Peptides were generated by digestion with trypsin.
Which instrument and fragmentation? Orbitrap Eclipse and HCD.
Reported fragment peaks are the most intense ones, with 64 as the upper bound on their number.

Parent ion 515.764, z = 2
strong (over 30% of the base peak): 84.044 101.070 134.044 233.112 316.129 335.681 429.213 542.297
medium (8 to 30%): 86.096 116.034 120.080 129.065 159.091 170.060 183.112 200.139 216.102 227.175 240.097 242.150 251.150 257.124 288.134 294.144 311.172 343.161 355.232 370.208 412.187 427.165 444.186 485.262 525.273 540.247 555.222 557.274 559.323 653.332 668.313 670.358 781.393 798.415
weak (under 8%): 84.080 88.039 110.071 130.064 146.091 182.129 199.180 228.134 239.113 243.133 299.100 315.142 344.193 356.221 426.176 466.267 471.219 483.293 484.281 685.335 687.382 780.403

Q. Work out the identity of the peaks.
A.
134.044: y1
233.112: y2
316.129: b2
429.213: b3
542.297: b4
670.358: b5
798.415: b6
116.034: y1-H2O
343.161: y3-H2O
471.219: y4-H2O
653.332: b5-NH3
780.403: b6-H2O
781.393: b6-NH3
288.134: a2
199.180: internal LL-CO
200.139: internal QV-CO
227.175: internal LL
228.134: internal QV
242.150: internal LQ
243.133: internal EL
257.124: internal QQ
355.232: internal LLQ
370.208: internal LQQ
483.293: internal LLQQ
84.044: imm. E-H2O
86.096: imm. L/I
88.039: imm. D
101.070: imm. Q
159.091: imm. W

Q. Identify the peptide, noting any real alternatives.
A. WELLQQVD (confidence 0.99)

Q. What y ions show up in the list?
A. y1 and y2.

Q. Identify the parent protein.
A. Keratin, type II cytoskeletal 1 (KRT1, P04264, Homo sapiens), residues 212 to 219.

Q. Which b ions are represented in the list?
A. b2, b3, b4, b5 and b6.